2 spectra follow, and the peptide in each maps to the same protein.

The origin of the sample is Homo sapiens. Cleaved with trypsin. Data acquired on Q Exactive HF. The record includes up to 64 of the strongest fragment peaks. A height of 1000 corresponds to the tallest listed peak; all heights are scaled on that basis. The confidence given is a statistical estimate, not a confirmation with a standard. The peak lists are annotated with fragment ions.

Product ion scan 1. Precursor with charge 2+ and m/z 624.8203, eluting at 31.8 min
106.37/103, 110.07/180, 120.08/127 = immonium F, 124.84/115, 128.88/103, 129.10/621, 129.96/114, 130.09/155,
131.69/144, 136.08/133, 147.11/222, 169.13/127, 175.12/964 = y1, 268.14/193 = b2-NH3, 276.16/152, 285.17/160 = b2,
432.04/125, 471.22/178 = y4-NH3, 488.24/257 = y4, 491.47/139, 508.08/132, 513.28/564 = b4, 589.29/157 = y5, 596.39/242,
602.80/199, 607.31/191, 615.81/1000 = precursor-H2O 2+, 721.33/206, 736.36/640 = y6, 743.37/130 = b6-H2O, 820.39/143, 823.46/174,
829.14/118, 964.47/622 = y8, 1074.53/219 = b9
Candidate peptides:
- QRIDFTPSER | very strong, 99%

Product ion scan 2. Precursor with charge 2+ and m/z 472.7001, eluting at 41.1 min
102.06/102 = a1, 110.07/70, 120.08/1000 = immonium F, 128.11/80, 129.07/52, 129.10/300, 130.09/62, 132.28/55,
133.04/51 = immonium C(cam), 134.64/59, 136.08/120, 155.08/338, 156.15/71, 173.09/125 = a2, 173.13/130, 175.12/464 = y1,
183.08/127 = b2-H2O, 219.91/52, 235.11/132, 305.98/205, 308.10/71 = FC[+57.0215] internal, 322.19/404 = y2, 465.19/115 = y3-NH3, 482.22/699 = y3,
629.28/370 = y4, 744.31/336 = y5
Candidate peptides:
- EADFC[+57.0215]FR | very strong, 99%

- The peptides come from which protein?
  Vacuolar protein sorting-associated protein 18 homolog (VPS18, Q9P253).

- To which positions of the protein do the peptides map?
  QRIDFTPSER (47-56), EADFCFR (429-435).

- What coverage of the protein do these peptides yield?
  covered=17; length=973 residues; coverage=2%